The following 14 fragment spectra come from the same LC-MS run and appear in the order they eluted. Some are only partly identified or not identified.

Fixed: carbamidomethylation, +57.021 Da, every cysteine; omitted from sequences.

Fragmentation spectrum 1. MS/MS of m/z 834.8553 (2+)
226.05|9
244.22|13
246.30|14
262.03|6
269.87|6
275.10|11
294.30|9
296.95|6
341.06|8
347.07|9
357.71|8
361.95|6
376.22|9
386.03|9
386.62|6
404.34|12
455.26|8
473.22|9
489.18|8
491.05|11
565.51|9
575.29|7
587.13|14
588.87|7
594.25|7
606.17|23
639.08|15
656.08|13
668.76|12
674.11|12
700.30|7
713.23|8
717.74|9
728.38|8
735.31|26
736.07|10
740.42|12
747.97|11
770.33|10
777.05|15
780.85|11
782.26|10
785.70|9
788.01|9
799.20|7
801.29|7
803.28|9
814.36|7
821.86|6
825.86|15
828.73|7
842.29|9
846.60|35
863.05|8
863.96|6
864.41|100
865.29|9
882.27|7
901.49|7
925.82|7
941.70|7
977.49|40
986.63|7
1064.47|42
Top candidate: ENCNSSIEEN(+0.98)SGTVK
Reliability: confident, 98%
Other possibilities: none in contention
Elemental formula: C64H105N19O31S; Monoisotopic mass: 1667.6945 Da; Share of listed intensity explained: 51%; Cleavages seen: 11 of 14
Labelled peaks:
mz,ion
246.30,y2 +VK
347.07,y3 +T
404.34,y4 +G
491.05,y5 +S
606.17,y6 +N(+0.98)
735.31,y7 +E
864.41,y8 +E
977.49,y9 +I
489.18,y9(2+)
1064.47,y10 +S
713.23,y13(2+) +CNS
770.33,y14(2+) +N
244.22,b2 +EN
473.22,y5-H2O
226.05,b2-H2O
386.03,b3-H2O
587.13,b5-H2O
674.11,b6-H2O
376.22,a3
825.86,precursor-H2O(2+)
865.29,y8+i

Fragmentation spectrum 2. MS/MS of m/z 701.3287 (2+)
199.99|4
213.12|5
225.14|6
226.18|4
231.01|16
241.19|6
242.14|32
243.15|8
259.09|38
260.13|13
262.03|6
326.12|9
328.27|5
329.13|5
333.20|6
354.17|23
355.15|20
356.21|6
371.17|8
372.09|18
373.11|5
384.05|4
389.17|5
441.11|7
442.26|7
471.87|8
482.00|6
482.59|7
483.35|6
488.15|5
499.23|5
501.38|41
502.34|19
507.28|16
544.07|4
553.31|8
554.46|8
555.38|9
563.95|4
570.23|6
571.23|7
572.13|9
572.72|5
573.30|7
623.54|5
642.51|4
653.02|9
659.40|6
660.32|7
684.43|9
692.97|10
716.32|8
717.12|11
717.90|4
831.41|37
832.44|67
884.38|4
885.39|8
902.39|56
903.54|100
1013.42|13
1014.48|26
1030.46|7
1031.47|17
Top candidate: ETASEAADGAAPAAGL
Reliability: likely, 65%
Other possibilities: none of these (unlikely, 35%)
Labelled peaks:
mz,ion
499.23,y6
570.23,y7 +A
884.38,y11
1013.42,y12 +E
231.01,b2 +ET
389.17,b4 +AS
660.32,b7 +EAA
832.44,b9 +DG
903.54,b10 +A
242.14,y3-H2O
553.31,y7-NH3
213.12,b2-H2O
371.17,b4-H2O
571.23,b6-H2O
885.39,b10-H2O

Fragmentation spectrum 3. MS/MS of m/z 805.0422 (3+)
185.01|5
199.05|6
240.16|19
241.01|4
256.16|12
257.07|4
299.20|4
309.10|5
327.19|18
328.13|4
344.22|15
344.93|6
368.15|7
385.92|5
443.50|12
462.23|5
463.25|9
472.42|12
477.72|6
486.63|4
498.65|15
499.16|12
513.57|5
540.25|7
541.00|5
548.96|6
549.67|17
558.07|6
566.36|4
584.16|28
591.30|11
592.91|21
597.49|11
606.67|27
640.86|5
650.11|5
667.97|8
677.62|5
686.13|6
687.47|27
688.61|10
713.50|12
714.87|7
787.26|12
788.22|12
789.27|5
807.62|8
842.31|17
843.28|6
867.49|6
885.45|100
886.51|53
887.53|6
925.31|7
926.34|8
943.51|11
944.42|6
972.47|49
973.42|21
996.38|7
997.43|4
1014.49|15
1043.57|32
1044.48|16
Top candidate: PAAQSEEETATSPAASPTPQSAER
Reliability: confident, 99%
Other possibilities: none in contention
Elemental formula: C98H157N29O42; Monoisotopic mass: 2412.1041 Da; Share of listed intensity explained: 70%; Cleavages seen: 14 of 23
Labelled peaks:
mz,ion
462.23,y4
687.47,y6 +PQ
344.22,y6(2+)
788.22,y7 +T
885.45,y8 +P
443.50,y8(2+)
972.47,y9 +S
1043.57,y10 +A
606.67,y12(2+) +PA
240.16,b3 +PAA
368.15,b4 +Q
584.16,b6 +SE
713.50,b7 +E
842.31,b8 +E
943.51,b9 +T
472.42,b9(2+)
1014.49,b10 +A
867.49,y8-H2O
597.49,y12-H2O(2+)
566.36,b6-H2O
925.31,b9-H2O
926.34,b9-NH3
996.38,b10-H2O
592.91,b12-H2O(2+)
688.61,y6+i
789.27,y7+i
843.28,b8+i
886.51,y8+i
944.42,b9+i
973.42,y9+i
1044.48,y10+i

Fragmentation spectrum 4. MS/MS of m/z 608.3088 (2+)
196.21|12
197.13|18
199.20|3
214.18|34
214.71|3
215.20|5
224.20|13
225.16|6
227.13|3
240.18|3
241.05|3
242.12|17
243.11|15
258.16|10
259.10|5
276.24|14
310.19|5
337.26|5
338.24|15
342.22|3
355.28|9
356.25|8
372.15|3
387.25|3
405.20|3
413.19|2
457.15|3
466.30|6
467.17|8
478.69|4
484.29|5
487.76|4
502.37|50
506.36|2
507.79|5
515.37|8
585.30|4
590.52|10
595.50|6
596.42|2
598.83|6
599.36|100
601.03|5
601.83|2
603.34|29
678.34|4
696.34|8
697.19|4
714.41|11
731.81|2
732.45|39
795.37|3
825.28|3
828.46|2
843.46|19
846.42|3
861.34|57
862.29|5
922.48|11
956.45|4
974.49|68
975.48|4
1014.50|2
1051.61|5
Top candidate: QLLEETPEEK
Reliability: confident, 99%
Other possibilities: none in contention
Elemental formula: C52H86N12O21; Monoisotopic mass: 1214.6030 Da; Share of listed intensity explained: 75%; Cleavages seen: 7 of 9; Peptide ends: one end was not made by the enzyme
Labelled peaks:
mz,ion
276.24,y2 +EK
405.20,y3 +E
502.37,y4 +P
603.34,y5 +T
732.45,y6 +E
861.34,y7 +E
974.49,y8 +L
487.76,y8(2+)
242.12,b2 +QL
355.28,b3 +L
714.41,b6 +EET
258.16,y2-H2O
387.25,y3-H2O
843.46,y7-H2O
956.45,y8-H2O
224.20,b2-H2O
337.26,b3-H2O
338.24,b3-NH3
466.30,b4-H2O
696.34,b6-H2O
922.48,b8-H2O
1051.61,b9-H2O
214.18,a2
599.36,precursor-H2O(2+)
697.19,b6-H2O+i
862.29,y7+i
975.48,y8+i

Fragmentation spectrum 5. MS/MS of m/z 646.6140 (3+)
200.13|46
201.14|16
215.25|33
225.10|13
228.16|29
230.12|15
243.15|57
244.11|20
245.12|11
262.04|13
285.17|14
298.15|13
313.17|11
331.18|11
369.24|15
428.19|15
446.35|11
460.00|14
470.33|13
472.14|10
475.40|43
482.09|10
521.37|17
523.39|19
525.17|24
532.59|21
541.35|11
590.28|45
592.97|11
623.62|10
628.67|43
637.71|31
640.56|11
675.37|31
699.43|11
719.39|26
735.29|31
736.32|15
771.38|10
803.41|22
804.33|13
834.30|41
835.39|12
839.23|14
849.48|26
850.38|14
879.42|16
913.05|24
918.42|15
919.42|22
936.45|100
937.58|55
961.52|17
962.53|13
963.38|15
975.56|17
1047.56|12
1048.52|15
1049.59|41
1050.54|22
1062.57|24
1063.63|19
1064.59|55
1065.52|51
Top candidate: IFREEQN(+0.98)GEDEDGGWR
Reliability: probable, 85%
Other possibilities: none of these (unlikely, 15%)
Elemental formula: C81H116N24O32; Monoisotopic mass: 1936.8187 Da; Share of listed intensity explained: 25%; Cleavages seen: 9 of 15
Labelled peaks:
mz,ion
475.40,y4
590.28,y5 +D
719.39,y6 +E
834.30,y7 +D
963.38,y8 +E
913.05,y15(2+)
675.37,b5
803.41,b6 +Q
918.42,b7 +N(+0.98)
460.00,b7(2+)
975.56,b8 +G
243.15,b2-H2O
804.33,b6+i
835.39,y7+i

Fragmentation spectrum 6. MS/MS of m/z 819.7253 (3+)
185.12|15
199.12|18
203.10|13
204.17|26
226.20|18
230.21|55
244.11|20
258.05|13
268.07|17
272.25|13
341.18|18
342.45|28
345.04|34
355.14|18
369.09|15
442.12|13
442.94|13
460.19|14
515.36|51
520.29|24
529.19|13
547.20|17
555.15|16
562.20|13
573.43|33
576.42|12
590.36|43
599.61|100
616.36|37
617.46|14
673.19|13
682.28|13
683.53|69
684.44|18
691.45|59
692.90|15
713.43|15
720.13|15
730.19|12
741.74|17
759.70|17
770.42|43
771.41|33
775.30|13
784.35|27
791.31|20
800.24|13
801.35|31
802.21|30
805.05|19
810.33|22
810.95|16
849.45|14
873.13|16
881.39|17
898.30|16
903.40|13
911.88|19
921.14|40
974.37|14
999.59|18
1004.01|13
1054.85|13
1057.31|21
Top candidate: TQDPSSPCTTPSPTTQSPAPSAIK with an M+1 precursor
Reliability: confident, 99%
Other possibilities: none in contention
Elemental formula: C102H166N28O40S; Monoisotopic mass: 2455.1537 Da; Share of listed intensity explained: 42%; Cleavages seen: 13 of 23
Labelled peaks:
mz,ion
515.36,y5
683.53,y7 +PA
342.45,y7(2+)
770.42,y8 +S
999.59,y10 +TQ
599.61,y12(2+) +PT
691.45,y14(2+) +PS
921.14,y18(2+)
230.21,b2 +TQ
345.04,b3 +D
442.12,b4 +P
529.19,b5 +S
616.36,b6 +S
713.43,b7 +P
974.37,b9 +CT
617.46,b6+i
684.44,y7+i

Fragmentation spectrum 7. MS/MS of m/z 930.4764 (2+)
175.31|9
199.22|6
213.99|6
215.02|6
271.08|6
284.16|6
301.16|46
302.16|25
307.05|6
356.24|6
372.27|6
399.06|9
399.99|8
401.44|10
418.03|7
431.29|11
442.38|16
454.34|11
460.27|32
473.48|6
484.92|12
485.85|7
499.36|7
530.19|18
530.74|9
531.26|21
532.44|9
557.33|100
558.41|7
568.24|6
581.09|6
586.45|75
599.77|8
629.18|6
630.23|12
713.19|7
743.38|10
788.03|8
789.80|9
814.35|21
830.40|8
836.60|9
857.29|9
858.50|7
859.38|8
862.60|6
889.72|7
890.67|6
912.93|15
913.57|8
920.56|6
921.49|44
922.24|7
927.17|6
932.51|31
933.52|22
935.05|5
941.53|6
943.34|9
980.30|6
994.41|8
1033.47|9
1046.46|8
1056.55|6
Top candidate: VVSRN(+0.98)GESSELDLQGIR
Reliability: confident, 98%
Other possibilities: none in contention
Elemental formula: C76H130N24O30; Monoisotopic mass: 1858.9385 Da; Share of listed intensity explained: 38%; Cleavages seen: 11 of 16
Labelled peaks:
mz,ion
175.31,y1 +R
473.48,y4 +QGI
586.45,y5 +L
814.35,y7 +LD
943.34,y8 +E
788.03,y14(2+)
199.22,b2 +VV
442.38,b4 +SR
557.33,b5 +N(+0.98)
743.38,b7 +GE
830.40,b8 +S
1046.46,b10 +SE
921.49,precursor-H2O(2+)
558.41,b5+i

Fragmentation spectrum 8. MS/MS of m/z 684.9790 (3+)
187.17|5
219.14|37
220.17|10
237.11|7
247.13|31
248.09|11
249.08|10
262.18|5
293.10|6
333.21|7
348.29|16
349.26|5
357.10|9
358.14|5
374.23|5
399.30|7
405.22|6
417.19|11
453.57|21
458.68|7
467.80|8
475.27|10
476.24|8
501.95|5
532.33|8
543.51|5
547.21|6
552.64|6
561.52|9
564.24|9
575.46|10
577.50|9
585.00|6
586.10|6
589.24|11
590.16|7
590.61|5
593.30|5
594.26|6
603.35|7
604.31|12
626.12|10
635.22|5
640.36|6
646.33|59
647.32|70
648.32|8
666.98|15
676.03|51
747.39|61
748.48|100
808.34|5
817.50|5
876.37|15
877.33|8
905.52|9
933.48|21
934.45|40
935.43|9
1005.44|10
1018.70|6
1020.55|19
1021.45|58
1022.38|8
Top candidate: DCCVEPGSELPPAPPPSSR with an M+1 precursor
Reliability: possible, 40%
Other possibilities: none of these (possible, 60%)
Labelled peaks:
mz,ion
262.18,y2 +SR
640.36,y6
808.34,y8 +PA
905.52,y9 +P
453.57,y9(2+)
1018.70,y10 +L
646.33,y13(2+) +GSE

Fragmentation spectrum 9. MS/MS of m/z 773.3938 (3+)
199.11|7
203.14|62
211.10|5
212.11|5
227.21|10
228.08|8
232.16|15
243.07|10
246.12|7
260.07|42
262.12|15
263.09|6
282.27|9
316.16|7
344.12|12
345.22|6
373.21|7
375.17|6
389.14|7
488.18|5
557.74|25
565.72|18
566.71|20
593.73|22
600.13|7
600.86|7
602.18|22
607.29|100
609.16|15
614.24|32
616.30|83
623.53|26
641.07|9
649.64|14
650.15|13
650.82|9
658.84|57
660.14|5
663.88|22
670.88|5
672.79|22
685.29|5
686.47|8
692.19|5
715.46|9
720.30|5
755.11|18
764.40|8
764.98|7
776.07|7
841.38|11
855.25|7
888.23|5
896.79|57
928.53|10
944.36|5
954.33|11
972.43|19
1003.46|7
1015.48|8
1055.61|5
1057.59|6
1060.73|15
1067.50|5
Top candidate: LRCLGTLGTVDEDLSSPEN(+0.98)LK
Reliability: likely, 80%
Other possibilities: LRCLGTLGTVDEDLSSPENLK with an M+1 precursor (unlikely, 10%)
Labelled peaks for the leading candidate:
mz,ion
260.07,y2 +LK
375.17,y3 +N(+0.98)
1003.46,y9
566.71,y10(2+) +E
593.73,b11(2+)
658.84,b12(2+) +E
557.74,y10-H2O(2+)
972.43,b9 or b18(2+)

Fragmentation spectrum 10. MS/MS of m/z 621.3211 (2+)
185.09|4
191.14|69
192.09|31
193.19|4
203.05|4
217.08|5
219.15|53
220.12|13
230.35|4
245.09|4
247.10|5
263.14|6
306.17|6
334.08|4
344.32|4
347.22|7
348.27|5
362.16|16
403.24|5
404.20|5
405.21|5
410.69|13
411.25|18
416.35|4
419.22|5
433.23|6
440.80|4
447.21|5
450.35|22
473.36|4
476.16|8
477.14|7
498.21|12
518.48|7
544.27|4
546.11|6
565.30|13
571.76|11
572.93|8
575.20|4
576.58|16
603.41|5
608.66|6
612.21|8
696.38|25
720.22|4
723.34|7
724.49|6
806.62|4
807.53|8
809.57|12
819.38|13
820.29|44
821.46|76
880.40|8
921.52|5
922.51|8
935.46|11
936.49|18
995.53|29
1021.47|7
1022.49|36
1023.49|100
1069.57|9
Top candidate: VFDAIMN(+0.98)FRK
Reliability: confident, 98%
Other possibilities: none in contention
Elemental formula: C57H88N14O15S; Monoisotopic mass: 1240.6274 Da; Share of listed intensity explained: 26%; Cleavages seen: 7 of 9
Labelled peaks:
mz,ion
450.35,y3 +FRK
565.30,y4 +N(+0.98)
696.38,y5 +M
809.57,y6 +I
880.40,y7 +A
440.80,y7(2+)
995.53,y8 +D
498.21,y8(2+)
571.76,y9(2+) +F
247.10,b2 +VF
362.16,b3 +D
433.23,b4 +A
344.32,b3-H2O
921.52,b8-H2O
922.51,b8-NH3
219.15,a2

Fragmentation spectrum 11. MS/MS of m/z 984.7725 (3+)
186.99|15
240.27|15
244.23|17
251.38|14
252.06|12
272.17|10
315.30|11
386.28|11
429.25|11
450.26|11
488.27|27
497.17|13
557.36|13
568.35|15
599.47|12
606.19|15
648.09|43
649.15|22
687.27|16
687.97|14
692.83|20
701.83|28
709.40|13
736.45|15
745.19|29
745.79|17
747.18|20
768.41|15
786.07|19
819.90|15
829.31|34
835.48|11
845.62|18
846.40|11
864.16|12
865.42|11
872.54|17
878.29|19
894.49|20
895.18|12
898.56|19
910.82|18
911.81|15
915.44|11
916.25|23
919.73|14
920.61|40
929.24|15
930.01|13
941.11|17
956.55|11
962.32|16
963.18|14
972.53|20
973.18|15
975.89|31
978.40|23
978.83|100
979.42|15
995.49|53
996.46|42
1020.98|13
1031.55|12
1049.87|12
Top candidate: EEGEKPDFCN(+0.98)GHSPAVTVTFVCPSER with an M+2 precursor
Reliability: possible, 50%
Other possibilities: none of these (possible, 50%)
Labelled peaks:
mz,ion
488.27,y4
747.18,y6 +VC
894.49,y7 +F
995.49,y8 +T
872.54,y16(2+)
745.19,b13(2+)
829.31,b15(2+) +PA
878.29,b16(2+) +V
929.24,b17(2+) +T
648.09,y5 or y11(2+)
768.41,b7-NH3 or b21(3+)
996.46,y8+i

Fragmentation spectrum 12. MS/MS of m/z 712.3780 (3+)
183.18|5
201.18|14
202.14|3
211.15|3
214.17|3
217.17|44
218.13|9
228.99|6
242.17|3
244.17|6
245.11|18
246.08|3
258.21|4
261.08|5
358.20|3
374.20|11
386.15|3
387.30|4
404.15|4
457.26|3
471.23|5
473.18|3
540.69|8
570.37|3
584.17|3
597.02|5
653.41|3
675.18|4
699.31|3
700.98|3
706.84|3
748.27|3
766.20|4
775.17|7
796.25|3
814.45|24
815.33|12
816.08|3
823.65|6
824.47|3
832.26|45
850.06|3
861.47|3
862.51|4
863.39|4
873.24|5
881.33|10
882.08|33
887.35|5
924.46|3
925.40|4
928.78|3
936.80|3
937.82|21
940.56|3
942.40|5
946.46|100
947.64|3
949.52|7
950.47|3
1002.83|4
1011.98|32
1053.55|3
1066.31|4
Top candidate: LMEVNENILHQPSLLQEK
Reliability: confident, 99%
Other possibilities: none in contention
Elemental formula: C93H155N25O30S; Monoisotopic mass: 2134.1092 Da; Share of listed intensity explained: 60%; Cleavages seen: 7 of 17
Labelled peaks:
mz,ion
404.15,y3 +QEK
814.45,y7
942.40,y8 +Q
832.26,y14(2+)
881.33,y15(2+) +V
946.46,y16(2+) +E
1011.98,y17(2+) +M
245.11,b2 +LM
374.20,b3 +E
473.18,b4 +V
258.21,y2-H2O
386.15,y3-H2O
924.46,y8-H2O
937.82,y16-NH3(2+)
217.17,a2
815.33,y7+i

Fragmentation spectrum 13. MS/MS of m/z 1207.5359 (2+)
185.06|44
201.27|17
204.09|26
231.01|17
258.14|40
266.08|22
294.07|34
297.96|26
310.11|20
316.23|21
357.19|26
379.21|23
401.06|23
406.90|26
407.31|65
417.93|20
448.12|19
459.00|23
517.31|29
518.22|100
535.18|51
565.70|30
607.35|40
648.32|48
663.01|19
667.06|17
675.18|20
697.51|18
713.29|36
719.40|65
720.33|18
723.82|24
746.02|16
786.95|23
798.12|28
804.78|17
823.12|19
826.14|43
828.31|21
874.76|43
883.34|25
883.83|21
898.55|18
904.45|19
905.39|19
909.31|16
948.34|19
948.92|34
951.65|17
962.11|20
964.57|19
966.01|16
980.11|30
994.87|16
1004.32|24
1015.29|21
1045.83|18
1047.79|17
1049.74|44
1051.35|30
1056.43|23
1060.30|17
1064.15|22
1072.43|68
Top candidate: SPMSDFGTQHYEQWAIQMEK with an M+1 precursor
Reliability: confident, 98%
Other possibilities: none in contention
Elemental formula: C106H153N27O34S2; Monoisotopic mass: 2412.0515 Da; Share of listed intensity explained: 31%; Cleavages seen: 8 of 19
Labelled peaks:
mz,ion
407.31,y3 +MEK
535.18,y4 +Q
648.32,y5 +I
719.40,y6 +A
905.39,y7 +W
948.92,y15(2+)
1049.74,y17(2+) +SD
185.06,b2 +SP
316.23,b3 +M
518.22,b5 +SD
258.14,y2-H2O
720.33,y6+i

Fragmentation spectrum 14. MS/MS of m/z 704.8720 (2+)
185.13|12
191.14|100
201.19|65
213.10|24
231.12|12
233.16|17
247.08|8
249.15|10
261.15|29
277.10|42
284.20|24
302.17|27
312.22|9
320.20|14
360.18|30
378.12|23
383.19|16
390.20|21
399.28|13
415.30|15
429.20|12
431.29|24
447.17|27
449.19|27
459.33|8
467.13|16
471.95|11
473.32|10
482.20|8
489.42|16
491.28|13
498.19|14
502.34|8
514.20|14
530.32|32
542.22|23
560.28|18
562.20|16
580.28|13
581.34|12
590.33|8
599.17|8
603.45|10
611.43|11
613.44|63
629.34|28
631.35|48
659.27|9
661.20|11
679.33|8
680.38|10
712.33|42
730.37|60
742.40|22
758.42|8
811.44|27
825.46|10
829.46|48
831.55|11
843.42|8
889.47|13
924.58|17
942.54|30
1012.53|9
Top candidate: TVMDLAVVLFETA
Reliability: confident, 99%
Other possibilities: none in contention
Elemental formula: C64H105N13O20S; Monoisotopic mass: 1407.7320 Da; Share of listed intensity explained: 46%; Cleavages seen: 9 of 12; Peptide ends: one end was not made by the enzyme
Labelled peaks:
mz,ion
191.14,y2 +TA
320.20,y3 +E
467.13,y4 +F
580.28,y5 +L
679.33,y6 +V
201.19,b2 +TV
447.17,b4 +MD
560.28,b5 +L
631.35,b6 +A
730.37,b7 +V
829.46,b8 +V
942.54,b9 +L
302.17,y3-H2O
449.19,y4-H2O
429.20,b4-H2O
542.22,b5-H2O
712.33,b7-H2O
811.44,b8-H2O
924.58,b9-H2O

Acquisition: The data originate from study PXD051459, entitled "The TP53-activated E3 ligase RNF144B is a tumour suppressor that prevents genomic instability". Sample from Mus musculus. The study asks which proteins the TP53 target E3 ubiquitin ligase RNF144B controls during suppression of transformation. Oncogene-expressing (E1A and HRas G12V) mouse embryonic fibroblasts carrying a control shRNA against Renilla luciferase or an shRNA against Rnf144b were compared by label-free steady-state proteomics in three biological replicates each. Conditions of this sample: material: oncogene-expressing (E1A, HRas G12V) mouse embryonic fibroblasts; genotype: control shRNA (Renilla); medium: DMEM with 10% FBS. Proteolysis: trypsin. The measurements used Orbitrap Eclipse as the mass spectrometer and HCD for fragmentation. Fragment masses are of low resolution, good to about 0.5 m/z.